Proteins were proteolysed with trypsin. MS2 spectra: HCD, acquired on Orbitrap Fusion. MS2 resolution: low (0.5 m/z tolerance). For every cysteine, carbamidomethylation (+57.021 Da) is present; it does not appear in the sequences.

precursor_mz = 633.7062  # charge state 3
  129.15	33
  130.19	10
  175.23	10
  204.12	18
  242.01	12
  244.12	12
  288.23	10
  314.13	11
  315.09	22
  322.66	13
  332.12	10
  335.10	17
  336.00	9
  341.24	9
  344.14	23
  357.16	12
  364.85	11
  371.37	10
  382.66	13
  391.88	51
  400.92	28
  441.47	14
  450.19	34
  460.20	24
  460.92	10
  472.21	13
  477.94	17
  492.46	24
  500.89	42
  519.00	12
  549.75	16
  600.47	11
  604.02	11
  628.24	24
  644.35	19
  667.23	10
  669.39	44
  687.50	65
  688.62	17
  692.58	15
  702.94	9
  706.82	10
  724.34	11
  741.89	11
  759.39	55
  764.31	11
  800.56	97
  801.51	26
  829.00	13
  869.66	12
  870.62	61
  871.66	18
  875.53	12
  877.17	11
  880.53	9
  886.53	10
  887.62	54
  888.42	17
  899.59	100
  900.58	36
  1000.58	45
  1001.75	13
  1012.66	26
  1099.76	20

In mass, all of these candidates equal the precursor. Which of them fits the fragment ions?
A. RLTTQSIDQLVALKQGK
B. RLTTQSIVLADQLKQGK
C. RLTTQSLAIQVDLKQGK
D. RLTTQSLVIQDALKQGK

RLTTQSLVIQDALKQGK, choice D.

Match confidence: 0.99
Peak annotations:
129.15 a1 or y1-H2O
204.12 y2
332.12 y3
344.14 b6(2+)
371.37 b3
400.92 b7(2+)
441.47 b8-H2O(2+)
450.19 b8(2+)
460.20 y4
472.21 b4
500.89 y9(2+)
600.47 b5
644.35 y6
669.39 b6-H2O
687.50 b6
688.62 b6 M+1
759.39 y7
800.56 b7
801.51 b7 M+1
877.17 b16(2+)
887.62 y8
899.59 b8
900.58 b8 M+1
1000.58 y9
1001.75 y9 M+1
1012.66 b9
1099.76 y10